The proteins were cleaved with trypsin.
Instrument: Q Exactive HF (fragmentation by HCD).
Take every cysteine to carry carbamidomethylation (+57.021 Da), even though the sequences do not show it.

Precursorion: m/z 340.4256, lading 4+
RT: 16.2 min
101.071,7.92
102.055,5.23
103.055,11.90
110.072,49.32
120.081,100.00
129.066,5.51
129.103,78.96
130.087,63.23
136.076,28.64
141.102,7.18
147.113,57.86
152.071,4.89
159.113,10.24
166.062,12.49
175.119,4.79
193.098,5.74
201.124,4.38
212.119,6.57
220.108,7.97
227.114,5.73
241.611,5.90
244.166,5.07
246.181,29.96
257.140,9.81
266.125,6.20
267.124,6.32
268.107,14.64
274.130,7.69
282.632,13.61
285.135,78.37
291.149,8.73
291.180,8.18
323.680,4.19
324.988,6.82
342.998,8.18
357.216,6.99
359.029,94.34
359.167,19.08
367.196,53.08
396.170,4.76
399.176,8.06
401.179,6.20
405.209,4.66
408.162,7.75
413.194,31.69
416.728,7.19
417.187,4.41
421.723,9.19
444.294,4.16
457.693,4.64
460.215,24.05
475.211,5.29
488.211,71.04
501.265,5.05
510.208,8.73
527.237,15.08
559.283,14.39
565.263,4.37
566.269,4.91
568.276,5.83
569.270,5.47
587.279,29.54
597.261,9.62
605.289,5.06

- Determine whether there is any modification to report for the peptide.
  No, none to report.

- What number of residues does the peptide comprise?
  11 residues.

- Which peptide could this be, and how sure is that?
  FHQNVSRDEVK
Confidence in the match: firm, 99%

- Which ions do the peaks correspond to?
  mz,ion
120.081,imm F
129.103,y1-H2O
285.135,b2
488.211,internal SRDE
130.087,y1-NH3
147.113,y1
367.196,y6^2
110.072,imm H
413.194,b3
246.181,y2
359.167,internal SRD
527.237,b4
257.140,a2
510.208,b4-NH3
101.071,imm Q
416.728,y7^2
357.216,y3-H2O
267.124,b2-H2O
266.125,internal HQ
401.179,internal RDE
102.055,imm E
396.170,b3-NH3
323.680,y5^2

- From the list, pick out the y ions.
  y1, y2, y5, y6 and y7.